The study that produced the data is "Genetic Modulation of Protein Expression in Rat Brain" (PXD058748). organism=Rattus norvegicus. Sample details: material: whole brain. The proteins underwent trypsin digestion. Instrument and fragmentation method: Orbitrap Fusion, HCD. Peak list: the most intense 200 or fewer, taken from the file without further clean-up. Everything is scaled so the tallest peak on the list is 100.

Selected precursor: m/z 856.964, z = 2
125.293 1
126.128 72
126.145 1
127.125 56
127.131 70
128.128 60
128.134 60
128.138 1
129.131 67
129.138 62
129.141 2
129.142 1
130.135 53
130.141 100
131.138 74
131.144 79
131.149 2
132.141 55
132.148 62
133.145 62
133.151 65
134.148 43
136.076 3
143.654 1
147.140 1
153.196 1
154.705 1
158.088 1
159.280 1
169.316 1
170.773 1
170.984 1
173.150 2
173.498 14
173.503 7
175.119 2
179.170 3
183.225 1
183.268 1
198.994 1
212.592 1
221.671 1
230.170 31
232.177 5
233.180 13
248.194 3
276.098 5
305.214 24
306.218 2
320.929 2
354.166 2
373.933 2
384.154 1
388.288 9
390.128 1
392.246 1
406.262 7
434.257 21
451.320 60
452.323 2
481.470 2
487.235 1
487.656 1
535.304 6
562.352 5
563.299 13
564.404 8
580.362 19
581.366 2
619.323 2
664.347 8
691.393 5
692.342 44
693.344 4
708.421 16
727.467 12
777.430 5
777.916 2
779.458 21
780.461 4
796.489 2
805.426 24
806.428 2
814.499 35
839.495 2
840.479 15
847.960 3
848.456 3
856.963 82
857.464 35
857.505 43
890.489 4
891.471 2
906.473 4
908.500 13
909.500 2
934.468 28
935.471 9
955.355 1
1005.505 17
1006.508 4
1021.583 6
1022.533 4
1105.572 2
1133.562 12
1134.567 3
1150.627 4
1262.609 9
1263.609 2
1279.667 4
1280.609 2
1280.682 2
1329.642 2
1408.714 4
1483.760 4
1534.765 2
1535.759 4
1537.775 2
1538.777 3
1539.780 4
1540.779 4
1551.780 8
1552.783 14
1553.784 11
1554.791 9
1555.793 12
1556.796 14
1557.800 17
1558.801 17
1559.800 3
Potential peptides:
1) (+304.21)-EEEIEAQEK(+304.21), 0.99
Modified residues: a TMTpro tag on the N-terminus and a TMTpro tag on K9 | Elemental formula: C61[13C]14H123N13[15N]4O27 | Share of listed intensity explained: 80% | Bond coverage: 8 of 8 | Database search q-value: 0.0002 | Protein: DnaJ homolog subfamily C member 8 (Dnajc8, Q642C0) | Measured neutral mass: 1711.913 Da | Order not shown by the fragments: none
Annotated peaks: 126.128 tag reporter, 127.125 tag reporter, 127.131 tag reporter, 128.128 tag reporter, 128.134 tag reporter, 128.138 tag reporter, 129.131 tag reporter, 129.138 tag reporter, 129.141 tag reporter, 129.142 tag reporter, 130.135 tag reporter, 130.141 tag reporter, 131.138 tag reporter, 131.144 tag reporter, 131.149 tag reporter, 132.141 tag reporter, 132.148 tag reporter, 133.145 tag reporter, 133.151 tag reporter, 134.148 tag reporter, 305.214 whole tag, 306.218 whole tag isotope, 406.262 a1, 434.257 b1, 451.320 y1, 452.323 y1 isotope, 535.304 a2, 562.352 y2-H2O, 563.299 b2, 580.362 y2, 581.366 y2 isotope, 664.347 a3, 691.393 y3-NH3, 692.342 b3, 693.344 b3 isotope, 708.421 y3, 777.430 a4, 779.458 y4, 780.461 y4 isotope, 805.426 b4, 806.428 b4 isotope, 847.960 p-H2O^2+, 848.456 p-H2O^2+ isotope, 856.963 p^2+, 857.464 p^2+ isotope, 890.489 y5-H2O, 891.471 y5-NH3, 906.473 a5, 908.500 y5, 909.500 y5 isotope, 934.468 b5, 935.471 b5 isotope, 1005.505 b6, 1006.508 b6 isotope, 1021.583 y6, 1105.572 a7, 1133.562 b7, 1134.567 b7 isotope, 1150.627 y7, 1262.609 b8, 1263.609 b8 isotope, 1279.667 y8